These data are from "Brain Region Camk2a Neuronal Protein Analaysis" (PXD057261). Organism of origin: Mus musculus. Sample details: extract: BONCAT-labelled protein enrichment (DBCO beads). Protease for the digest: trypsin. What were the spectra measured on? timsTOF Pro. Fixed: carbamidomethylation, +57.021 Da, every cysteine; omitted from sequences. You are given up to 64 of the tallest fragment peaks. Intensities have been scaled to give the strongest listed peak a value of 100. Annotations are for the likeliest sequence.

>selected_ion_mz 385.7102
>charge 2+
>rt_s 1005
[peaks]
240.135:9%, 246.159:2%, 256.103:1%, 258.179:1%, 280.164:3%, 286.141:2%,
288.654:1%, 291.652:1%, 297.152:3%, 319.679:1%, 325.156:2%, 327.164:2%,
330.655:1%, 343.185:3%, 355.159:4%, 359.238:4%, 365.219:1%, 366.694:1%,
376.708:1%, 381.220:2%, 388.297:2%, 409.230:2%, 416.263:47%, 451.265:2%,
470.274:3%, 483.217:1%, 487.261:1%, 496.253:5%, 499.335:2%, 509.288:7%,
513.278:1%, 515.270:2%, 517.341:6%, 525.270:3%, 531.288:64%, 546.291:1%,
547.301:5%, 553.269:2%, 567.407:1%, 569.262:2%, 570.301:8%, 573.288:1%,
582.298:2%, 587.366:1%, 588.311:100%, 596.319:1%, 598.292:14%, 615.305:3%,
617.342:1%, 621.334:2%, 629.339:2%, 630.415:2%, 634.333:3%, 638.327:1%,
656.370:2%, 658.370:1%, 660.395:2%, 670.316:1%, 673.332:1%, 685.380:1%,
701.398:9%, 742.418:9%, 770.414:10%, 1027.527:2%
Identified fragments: y2 246.159, y4 416.263, y5 531.288, y6 588.311, y7 701.398, b3 240.135, b4 355.159, b6 525.270, y5-H2O 513.278, y6-H2O 570.301, y6-NH3(2+) 286.141, p-H2O(2+) 376.708, p 770.414
Candidate: S[Dehydrated]IGDLGAR
Match confidence: 0.90
Modified residues: dehydration on S1
Formula: C32H55N11O11
Share of listed intensity explained: 68%
Bonds covered: 5 of 7
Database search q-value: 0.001
Protein match: Methylthioribose-1-phosphate isomerase (Mri1, Q9CQT1)
Organism: Mus musculus
Precursor neutral mass: 769.406 Da